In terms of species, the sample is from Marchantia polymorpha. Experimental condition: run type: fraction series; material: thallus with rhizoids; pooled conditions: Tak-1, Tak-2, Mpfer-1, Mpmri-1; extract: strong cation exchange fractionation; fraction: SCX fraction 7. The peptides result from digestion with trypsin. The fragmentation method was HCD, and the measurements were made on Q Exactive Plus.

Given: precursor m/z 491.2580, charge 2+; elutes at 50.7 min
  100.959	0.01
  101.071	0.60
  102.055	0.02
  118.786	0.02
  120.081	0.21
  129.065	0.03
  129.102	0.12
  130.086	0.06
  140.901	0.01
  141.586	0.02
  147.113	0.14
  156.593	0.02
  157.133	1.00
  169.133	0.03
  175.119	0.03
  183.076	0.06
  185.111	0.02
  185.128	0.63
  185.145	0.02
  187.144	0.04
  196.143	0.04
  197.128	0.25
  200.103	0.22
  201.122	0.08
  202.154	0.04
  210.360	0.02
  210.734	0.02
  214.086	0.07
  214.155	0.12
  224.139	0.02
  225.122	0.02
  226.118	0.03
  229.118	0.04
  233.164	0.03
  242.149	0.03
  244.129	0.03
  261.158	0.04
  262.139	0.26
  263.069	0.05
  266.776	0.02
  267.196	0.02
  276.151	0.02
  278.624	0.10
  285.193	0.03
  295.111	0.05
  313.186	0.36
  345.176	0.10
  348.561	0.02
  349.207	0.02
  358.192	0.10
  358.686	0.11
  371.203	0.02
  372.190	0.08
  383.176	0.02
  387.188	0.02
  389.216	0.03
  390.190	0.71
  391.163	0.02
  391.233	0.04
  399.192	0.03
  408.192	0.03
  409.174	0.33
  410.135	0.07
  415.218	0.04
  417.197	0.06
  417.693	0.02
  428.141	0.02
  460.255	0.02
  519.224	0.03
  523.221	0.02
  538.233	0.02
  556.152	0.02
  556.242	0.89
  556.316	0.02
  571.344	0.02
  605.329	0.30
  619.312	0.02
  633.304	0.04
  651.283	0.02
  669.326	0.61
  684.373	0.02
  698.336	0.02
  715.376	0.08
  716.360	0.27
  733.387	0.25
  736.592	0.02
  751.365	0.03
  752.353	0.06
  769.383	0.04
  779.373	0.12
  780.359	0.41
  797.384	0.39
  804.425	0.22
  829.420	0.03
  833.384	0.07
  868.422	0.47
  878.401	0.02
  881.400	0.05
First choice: LAQIFM(ox)DK
Conf.: near certain
Modifications: oxidation on M6
Error: +1.4 ppm
Share of listed intensity explained: 79%
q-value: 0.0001
Observed mass: 980.501 Da
Marked peaks: Imm-Q at 101.071 | Imm-F at 120.081 | y1-H2O at 129.102 | y1-NH3 at 130.086 | y1 at 147.113 | a2 at 157.133 | b2 at 185.128 | internal-AQ at 200.103 | internal-QI-CO at 214.155 | internal-IF-CO at 233.164 | internal-QI at 242.149 | y2-H2O at 244.129 | internal-IF at 261.158 | y2 at 262.139 | internal-M(ox)D at 263.069 | y4++ at 278.624 | a3 at 285.193 | internal-FM(ox) at 295.111 | b3 at 313.186 | y3-CH4SO at 345.176 | internal-QIF at 389.216 | y6-H2O++ at 390.190 | y3-H2O at 391.163 | y6++ at 399.192 | internal-IFM(ox) at 408.192 | y3 at 409.174 | internal-FM(ox)D at 410.135 | internal-AQIF at 460.255 | internal-IFM(ox)D at 523.221 | y4-H2O at 538.233 | y4 at 556.242 | b5-NH3 at 556.316 | y5-CH4SO at 605.329 | y5 at 669.326 | y6-CH4SO at 733.387 | y6-H2O at 779.373 | y6-NH3 at 780.359 | y6 at 797.384 | y7-CH4SO at 804.425 | y7 at 868.422